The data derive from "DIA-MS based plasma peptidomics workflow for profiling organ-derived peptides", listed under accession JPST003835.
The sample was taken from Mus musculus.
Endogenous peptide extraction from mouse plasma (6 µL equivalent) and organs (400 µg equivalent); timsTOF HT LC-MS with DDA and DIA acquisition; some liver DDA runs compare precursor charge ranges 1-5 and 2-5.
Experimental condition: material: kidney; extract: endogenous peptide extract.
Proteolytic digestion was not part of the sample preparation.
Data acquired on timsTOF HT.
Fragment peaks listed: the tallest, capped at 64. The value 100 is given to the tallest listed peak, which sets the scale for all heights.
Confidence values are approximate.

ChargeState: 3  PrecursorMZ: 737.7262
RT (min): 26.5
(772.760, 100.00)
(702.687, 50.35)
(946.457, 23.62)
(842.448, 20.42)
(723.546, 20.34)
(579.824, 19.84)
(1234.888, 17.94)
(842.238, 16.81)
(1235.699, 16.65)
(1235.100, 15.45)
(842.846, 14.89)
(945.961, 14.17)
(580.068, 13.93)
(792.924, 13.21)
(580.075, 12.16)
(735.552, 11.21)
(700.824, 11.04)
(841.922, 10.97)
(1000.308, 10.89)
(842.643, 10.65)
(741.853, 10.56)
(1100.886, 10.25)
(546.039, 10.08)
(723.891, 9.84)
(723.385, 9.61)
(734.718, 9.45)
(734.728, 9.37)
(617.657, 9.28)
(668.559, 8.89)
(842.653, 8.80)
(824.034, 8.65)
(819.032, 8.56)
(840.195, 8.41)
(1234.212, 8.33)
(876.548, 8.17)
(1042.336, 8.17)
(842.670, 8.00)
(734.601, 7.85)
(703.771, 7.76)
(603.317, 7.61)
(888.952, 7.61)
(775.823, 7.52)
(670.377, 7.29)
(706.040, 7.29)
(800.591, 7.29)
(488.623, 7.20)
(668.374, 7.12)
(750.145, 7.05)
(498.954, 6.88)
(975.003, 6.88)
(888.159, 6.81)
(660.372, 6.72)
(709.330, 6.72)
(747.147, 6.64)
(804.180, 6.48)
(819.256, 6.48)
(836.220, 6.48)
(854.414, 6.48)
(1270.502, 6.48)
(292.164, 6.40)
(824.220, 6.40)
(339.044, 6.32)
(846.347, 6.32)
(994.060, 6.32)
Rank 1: ASPPSRFVLGLDVGSTVIRCH
Posterior probability: 60%
Lower-ranked matches: none close
Assignments:
mz,ion
842.448,b8
670.377,b13²⁺
792.924,b16²⁺
854.414,y8-H2O